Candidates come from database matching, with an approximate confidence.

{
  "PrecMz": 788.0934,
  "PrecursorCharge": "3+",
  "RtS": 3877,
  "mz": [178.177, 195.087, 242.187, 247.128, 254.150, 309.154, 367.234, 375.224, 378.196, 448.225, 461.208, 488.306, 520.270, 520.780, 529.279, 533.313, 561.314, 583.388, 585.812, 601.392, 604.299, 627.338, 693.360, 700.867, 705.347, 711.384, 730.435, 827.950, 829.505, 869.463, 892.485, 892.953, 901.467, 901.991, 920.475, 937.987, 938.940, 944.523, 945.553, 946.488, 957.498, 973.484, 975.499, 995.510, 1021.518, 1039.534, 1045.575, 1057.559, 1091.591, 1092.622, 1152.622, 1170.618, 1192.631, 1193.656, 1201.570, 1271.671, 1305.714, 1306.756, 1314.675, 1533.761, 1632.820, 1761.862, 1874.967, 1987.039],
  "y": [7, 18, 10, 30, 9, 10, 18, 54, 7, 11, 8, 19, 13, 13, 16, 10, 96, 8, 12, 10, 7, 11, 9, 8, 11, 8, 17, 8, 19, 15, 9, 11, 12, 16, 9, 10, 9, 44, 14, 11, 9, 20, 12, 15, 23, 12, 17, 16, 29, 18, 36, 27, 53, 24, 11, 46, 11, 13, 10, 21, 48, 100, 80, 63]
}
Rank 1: GHPGVIPPNSTLTFDVELLKVE [99%]
Monoisotopic mass: 2361.2580 Da
Bonds covered: 14 of 21
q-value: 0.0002
Protein: Peptidyl-prolyl cis-trans isomerase Fkbp12 (Fkbp12, P48375)
Species: Drosophila melanogaster
Stretches of unproven order: G1-H2, P3-V5, P7-N9, S10-T11, V21-E22
What each peak is:
m/z 247.128: y2
m/z 375.224: y3
m/z 488.306: y4
m/z 601.392: y5
m/z 730.435: y6
m/z 829.505: y7
m/z 944.523: y8
m/z 1091.591: y9
m/z 1192.631: y10
m/z 1305.714: y11
m/z 901.467: y16++
m/z 195.087: b2
m/z 448.225: b5
m/z 561.314: b6
m/z 869.463: b9
m/z 1057.559: b11
m/z 529.279: b11++
m/z 1170.618: b12
m/z 585.812: b12++
m/z 1271.671: b13
m/z 1533.761: b15
m/z 1632.820: b16
m/z 1761.862: b17
m/z 1874.967: b18
m/z 937.987: b18++
m/z 583.388: y5-H2O
m/z 892.485: y16-H2O++
m/z 892.953: y16-NH3++
m/z 1039.534: b11-H2O
m/z 520.270: b11-H2O++
m/z 1152.622: b12-H2O
m/z 627.338: b13-H2O++
m/z 700.867: b14-H2O++
m/z 242.187: LK internal
m/z 254.150: PGV internal
m/z 309.154: PPN internal
m/z 367.234: PGVI internal

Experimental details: Sample source (organism): Drosophila melanogaster. Affinity purification coupled to mass spectrometry was used to identify proteins associated with four Polycomb Response Element DNA-binding factors (Combgap, Psq, Zeste and Adf1) in Drosophila. Nuclear extracts from S2 cells were immunoprecipitated with polyclonal antibodies against each factor or with non-immune rabbit IgG as a control, each in triplicate. Conditions of this sample: strain: S2 cells; material: nuclear extract; extract: immunoprecipitation eluate. For digestion, trypsin was used. Instrument used: Orbitrap Fusion Lumos.